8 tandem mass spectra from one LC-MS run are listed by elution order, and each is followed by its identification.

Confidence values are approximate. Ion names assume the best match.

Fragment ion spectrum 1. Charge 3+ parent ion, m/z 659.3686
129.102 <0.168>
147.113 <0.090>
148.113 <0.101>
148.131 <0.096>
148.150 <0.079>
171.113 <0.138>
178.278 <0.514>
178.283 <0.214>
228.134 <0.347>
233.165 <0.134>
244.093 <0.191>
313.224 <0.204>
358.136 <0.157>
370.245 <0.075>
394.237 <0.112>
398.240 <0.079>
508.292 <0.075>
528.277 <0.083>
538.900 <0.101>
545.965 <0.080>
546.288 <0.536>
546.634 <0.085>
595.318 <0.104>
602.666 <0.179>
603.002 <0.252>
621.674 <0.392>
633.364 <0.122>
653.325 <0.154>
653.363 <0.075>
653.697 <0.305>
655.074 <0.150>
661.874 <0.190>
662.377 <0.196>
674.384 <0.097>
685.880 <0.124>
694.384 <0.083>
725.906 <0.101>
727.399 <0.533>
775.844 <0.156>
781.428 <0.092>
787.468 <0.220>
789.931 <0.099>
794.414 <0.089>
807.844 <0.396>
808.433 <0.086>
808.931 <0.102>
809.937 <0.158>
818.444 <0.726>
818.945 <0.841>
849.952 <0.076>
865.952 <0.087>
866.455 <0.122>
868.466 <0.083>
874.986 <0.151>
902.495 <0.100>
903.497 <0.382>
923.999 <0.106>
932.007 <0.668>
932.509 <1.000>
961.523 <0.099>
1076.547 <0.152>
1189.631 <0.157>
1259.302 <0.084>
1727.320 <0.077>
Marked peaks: y1 = 147.113 | y5 = 546.288 | y6 = 674.384 | y7 = 787.468 | y7²⁺ = 394.237 | y8 = 902.495 | y9²⁺ = 508.292 | y11²⁺ = 633.364 | y12²⁺ = 661.874 | y13²⁺ = 725.906 | y14²⁺ = 789.931 | y15²⁺ = 818.444 | y16²⁺ = 874.986 | y17²⁺ = 903.497 | y17³⁺ = 602.666 | y18²⁺ = 932.007 | y18³⁺ = 621.674 | b2 = 171.113 | b3 = 228.134 | b5 = 398.240 | b10 = 961.523 | b12 = 1189.631 | b12²⁺ = 595.318 | y1-H2O = 129.102 | y5-H2O = 528.277 | y14-NH3²⁺ = 781.428 | y15-NH3²⁺ = 809.937 | a5 = 370.245 | p-H2O³⁺ = 653.363 | p-NH3³⁺ = 653.697 | y17³⁺ M+1 = 603.002 | y12²⁺ M+1 = 662.377 | y15²⁺ M+1 = 818.945 | y18²⁺ M+1 = 932.509
Top hit: IGGLGQQGHLLDIKPSNTK
Estimated probability: 0.99
Molecular formula: C86H146N26O27
Bond coverage: 14 of 18

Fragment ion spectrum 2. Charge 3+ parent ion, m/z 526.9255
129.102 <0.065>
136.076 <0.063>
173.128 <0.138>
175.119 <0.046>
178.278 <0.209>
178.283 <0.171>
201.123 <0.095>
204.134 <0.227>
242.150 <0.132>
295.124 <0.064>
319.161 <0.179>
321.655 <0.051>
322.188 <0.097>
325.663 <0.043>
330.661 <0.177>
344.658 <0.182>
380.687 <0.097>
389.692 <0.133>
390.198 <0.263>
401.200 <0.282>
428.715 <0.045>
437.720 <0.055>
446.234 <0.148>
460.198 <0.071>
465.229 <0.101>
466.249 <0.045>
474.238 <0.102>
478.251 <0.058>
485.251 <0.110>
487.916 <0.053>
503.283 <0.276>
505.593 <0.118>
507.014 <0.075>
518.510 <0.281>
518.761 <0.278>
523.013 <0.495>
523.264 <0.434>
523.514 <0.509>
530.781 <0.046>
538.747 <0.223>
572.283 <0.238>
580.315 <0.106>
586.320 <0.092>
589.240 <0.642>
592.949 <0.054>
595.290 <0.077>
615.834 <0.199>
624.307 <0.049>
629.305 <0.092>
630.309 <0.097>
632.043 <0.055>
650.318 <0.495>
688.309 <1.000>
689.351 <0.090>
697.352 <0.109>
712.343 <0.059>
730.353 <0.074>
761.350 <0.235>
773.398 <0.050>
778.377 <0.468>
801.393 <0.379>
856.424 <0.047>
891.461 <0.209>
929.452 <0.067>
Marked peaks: y2 = 204.134 | y3 = 319.161 | y4 = 390.198 | y5 = 503.283 | y6 = 650.318 | y6²⁺ = 325.663 | y7 = 778.377 | y7²⁺ = 389.692 | y8 = 891.461 | y8²⁺ = 446.234 | b3 = 460.198 | b4 = 589.240 | b4²⁺ = 295.124 | b5 = 688.309 | b5²⁺ = 344.658 | b6 = 801.393 | b6²⁺ = 401.200 | b7 = 929.452 | b7²⁺ = 465.229 | b8²⁺ = 538.747 | b9²⁺ = 595.290 | y1-H2O = 129.102 | y6-CH4SO = 586.320 | y7-NH3 = 761.350 | y7-H2O²⁺ = 380.687 | y8-NH3²⁺ = 437.720 | a6 = 773.398 | p-CH4SO³⁺ = 505.593 | LQ internal = 242.150
Top hit: REC[+71.0371]EVLQM[+15.9949]LADGK
Estimated probability: 0.90

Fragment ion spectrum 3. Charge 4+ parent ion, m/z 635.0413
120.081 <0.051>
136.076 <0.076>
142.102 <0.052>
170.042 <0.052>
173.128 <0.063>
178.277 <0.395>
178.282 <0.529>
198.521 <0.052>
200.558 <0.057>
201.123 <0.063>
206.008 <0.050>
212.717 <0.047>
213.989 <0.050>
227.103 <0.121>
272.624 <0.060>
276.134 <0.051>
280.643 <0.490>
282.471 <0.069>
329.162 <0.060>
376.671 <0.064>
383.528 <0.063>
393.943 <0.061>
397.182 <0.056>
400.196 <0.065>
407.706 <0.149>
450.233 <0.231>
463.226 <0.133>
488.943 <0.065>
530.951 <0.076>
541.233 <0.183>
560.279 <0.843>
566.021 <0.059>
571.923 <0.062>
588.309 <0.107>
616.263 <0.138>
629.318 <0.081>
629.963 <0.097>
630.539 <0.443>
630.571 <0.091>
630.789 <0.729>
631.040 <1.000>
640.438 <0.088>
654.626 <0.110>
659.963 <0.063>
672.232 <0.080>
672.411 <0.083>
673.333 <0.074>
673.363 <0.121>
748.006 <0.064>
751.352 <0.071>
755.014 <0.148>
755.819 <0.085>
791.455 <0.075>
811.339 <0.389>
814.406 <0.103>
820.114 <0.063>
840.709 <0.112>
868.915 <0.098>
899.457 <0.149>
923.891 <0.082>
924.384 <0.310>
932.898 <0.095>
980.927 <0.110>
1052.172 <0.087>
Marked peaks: y4 = 463.226 | y5 = 560.279 | y5²⁺ = 280.643 | y6 = 673.363 | y8 = 899.457 | y8²⁺ = 450.233 | b2 = 276.134 | b12²⁺ = 755.819 | b15²⁺ = 932.898 | b16³⁺ = 659.963 | b5-NH3 = 616.263 | b6-H2O²⁺ = 376.671 | b13-NH3²⁺ = 811.339 | b15-H2O²⁺ = 923.891 | b15-NH3²⁺ = 924.384 | b16-NH3²⁺ = 980.927 | p-H2O⁴⁺ = 630.539 | p-NH3⁴⁺ = 630.789 | PE internal = 227.103 | Imm-F = 120.081 | Imm-Y = 136.076 | p-NH3⁴⁺ M+1 = 631.040
Top hit: QFLDEHNNPDHYQPELPSSNR
Estimated probability: 0.90
Molecular formula: C109H157N33O38
Bond coverage: 6 of 20

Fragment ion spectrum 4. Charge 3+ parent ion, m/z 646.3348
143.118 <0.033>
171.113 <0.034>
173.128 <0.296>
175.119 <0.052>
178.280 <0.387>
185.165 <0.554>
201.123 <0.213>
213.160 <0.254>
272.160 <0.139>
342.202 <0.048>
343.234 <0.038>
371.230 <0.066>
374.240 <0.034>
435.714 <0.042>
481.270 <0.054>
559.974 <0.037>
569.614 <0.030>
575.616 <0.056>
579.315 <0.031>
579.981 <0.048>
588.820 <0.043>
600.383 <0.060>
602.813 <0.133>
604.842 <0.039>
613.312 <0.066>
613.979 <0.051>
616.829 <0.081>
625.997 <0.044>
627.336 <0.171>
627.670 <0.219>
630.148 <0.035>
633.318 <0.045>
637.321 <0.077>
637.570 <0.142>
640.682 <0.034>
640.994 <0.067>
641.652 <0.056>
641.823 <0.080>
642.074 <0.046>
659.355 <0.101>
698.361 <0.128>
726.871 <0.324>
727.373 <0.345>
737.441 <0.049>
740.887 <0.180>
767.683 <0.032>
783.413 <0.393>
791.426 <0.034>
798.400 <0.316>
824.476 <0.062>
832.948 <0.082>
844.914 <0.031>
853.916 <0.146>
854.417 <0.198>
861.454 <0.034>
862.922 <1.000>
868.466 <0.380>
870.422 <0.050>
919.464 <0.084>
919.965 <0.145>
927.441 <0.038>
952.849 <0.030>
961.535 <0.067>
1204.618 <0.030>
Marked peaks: y1 = 175.119 | y5 = 600.383 | y6 = 737.441 | y7 = 824.476 | y8 = 961.535 | y8²⁺ = 481.270 | y10 = 1204.618 | y10²⁺ = 602.813 | y11²⁺ = 659.355 | y12²⁺ = 740.887 | y13²⁺ = 798.400 | y14²⁺ = 862.922 | y14³⁺ = 575.616 | y15²⁺ = 919.464 | y15³⁺ = 613.312 | b2 = 213.160 | b3 = 342.202 | y14-H2O²⁺ = 853.916 | a2 = 185.165 | y14-H2O²⁺ M+1 = 854.417 | y15²⁺ M+1 = 919.965
Top hit: VIEDYLNEHSHAQLIR
Estimated probability: 0.99
Molecular formula: C85H133N25O27
Bond coverage: 11 of 15

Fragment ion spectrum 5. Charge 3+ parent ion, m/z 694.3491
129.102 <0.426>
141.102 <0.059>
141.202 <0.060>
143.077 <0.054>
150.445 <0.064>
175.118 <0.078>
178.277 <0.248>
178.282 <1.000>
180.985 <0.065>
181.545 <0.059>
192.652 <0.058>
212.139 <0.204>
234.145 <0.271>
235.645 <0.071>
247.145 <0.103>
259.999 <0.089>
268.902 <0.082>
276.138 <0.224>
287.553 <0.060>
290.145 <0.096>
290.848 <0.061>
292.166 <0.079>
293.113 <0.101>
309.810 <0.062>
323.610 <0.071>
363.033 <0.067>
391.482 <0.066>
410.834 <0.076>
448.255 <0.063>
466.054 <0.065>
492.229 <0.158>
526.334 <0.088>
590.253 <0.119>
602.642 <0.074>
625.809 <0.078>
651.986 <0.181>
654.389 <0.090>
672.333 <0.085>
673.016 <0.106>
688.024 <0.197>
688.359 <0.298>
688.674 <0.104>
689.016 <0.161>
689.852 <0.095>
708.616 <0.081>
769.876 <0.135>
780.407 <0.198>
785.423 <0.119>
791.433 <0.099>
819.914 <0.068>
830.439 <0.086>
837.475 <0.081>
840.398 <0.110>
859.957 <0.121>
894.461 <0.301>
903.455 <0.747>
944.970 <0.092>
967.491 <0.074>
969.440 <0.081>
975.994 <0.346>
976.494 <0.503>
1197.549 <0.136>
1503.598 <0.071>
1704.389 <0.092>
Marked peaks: y1 = 175.118 | y2 = 290.145 | y5 = 590.253 | y7 = 840.398 | y8 = 969.440 | y10 = 1197.549 | y13²⁺ = 769.876 | y16²⁺ = 903.455 | y16³⁺ = 602.642 | b2 = 276.138 | b6 = 672.333 | b7 = 785.423 | b12²⁺ = 689.852 | b2-CH4SO = 212.139 | p-CH4SO³⁺ = 673.016 | p-NH3³⁺ = 688.674
Top hit: KM[Oxidation]PAVELVEVEHLGNEDR
Estimated probability: 0.99
Molecular formula: C88H145N25O31S
Bond coverage: 11 of 17

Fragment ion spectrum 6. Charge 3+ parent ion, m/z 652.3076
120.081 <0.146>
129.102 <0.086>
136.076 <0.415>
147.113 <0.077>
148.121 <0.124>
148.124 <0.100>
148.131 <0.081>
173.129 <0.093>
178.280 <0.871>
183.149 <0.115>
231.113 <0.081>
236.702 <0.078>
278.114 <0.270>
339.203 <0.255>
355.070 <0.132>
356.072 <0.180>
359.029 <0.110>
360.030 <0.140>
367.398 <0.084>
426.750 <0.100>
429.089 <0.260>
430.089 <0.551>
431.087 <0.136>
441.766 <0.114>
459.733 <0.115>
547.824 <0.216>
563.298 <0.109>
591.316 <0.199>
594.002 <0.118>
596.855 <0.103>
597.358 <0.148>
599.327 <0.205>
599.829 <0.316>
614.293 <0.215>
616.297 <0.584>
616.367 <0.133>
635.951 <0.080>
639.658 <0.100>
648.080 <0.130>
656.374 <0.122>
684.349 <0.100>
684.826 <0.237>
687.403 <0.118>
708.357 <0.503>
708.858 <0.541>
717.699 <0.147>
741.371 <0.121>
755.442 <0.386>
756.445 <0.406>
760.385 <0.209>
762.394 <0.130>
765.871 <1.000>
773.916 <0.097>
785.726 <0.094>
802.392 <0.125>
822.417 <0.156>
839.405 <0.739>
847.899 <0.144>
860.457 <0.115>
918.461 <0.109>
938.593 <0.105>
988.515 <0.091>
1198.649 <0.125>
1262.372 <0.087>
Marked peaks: y7 = 918.461 | y7²⁺ = 459.733 | y10²⁺ = 616.297 | y12²⁺ = 708.357 | y13²⁺ = 765.871 | y14²⁺ = 839.405 | y15³⁺ = 614.293 | b3 = 278.114 | Imm-F = 120.081 | Imm-Y = 136.076 | y12²⁺ M+1 = 708.858
Top hit: GGYFDLAPTDLGENC[+71.0371]RR
Estimated probability: 0.90

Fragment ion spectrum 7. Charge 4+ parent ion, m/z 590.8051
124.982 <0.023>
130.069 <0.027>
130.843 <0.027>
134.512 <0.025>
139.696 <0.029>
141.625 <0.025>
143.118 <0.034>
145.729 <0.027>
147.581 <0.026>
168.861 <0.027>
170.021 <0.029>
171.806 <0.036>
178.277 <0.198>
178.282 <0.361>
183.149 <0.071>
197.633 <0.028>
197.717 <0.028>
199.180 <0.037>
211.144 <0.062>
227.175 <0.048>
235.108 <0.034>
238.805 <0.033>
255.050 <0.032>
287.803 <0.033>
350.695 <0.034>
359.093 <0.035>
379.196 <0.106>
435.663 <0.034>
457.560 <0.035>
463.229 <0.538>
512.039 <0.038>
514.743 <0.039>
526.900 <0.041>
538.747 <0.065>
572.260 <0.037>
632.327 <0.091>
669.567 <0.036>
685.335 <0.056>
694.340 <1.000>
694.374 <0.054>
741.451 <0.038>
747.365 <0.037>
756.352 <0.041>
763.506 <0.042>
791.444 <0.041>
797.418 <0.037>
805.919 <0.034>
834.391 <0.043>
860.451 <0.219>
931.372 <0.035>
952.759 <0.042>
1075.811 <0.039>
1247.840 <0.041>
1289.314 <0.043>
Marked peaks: y5 = 632.327 | y7 = 834.391 | y10²⁺ = 538.747 | y13²⁺ = 694.340 | y13³⁺ = 463.229 | b2 = 227.175 | b8 = 860.451 | y13-H2O²⁺ = 685.335 | a2 = 199.180 | IP-CO internal = 183.149 | IP internal = 211.144 | SF internal = 235.108
Top hit: LLSFLNDGIPLTGGQSDPNHHK
Estimated probability: 0.90
Molecular formula: C104H162N30O33
Bond coverage: 6 of 21

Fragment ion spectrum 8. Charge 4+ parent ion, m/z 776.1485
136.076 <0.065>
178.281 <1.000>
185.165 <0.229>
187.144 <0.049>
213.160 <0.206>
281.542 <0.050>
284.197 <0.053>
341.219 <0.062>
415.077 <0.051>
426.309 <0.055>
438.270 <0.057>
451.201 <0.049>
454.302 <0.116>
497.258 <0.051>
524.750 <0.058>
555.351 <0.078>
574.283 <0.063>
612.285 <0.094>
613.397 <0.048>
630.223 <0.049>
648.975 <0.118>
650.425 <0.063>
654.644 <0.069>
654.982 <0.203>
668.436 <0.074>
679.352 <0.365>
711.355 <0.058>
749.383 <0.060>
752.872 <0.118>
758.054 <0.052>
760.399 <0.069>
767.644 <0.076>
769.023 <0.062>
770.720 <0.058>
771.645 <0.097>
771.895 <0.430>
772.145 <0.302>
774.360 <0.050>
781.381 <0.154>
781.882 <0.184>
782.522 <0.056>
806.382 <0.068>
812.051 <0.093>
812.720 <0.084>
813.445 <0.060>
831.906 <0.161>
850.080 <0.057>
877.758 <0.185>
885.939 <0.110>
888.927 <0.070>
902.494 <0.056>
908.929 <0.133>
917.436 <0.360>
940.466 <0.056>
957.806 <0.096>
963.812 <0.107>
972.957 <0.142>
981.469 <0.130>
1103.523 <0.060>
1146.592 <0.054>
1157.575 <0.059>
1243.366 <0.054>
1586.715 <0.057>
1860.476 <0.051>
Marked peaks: y4 = 497.258 | y5 = 612.285 | y6 = 711.355 | y9²⁺ = 524.750 | y20²⁺ = 1103.523 | y21³⁺ = 774.360 | y22³⁺ = 812.051 | y27³⁺ = 963.812 | b2 = 213.160 | b3 = 284.197 | b4 = 341.219 | b5 = 454.302 | b6 = 555.351 | b7 = 668.436 | b7-H2O = 650.425 | a2 = 185.165 | a5 = 426.309 | p-H2O⁴⁺ = 771.645 | p-NH3⁴⁺ = 771.895 | p-NH3⁴⁺ M+1 = 772.145
Top hit: VLAGLTLLDTEQGNTGM[Oxidation]PIIAEHVDGHQR
Estimated probability: 0.90
Molecular formula: C132H217N39O45S
Bond coverage: 12 of 28

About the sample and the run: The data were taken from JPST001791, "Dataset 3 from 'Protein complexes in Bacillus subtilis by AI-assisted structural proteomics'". Material from Bacillus subtilis subsp. subtilis str. 168 was analysed. Conditions of this sample: strain: 168; material: cells, soluble proteome; treatment: in-cell crosslinking with DSSO; extract: crosslinked peptides enriched by cation exchange and size exclusion chromatography. For digestion, trypsin was used. The data come from Orbitrap Fusion Lumos.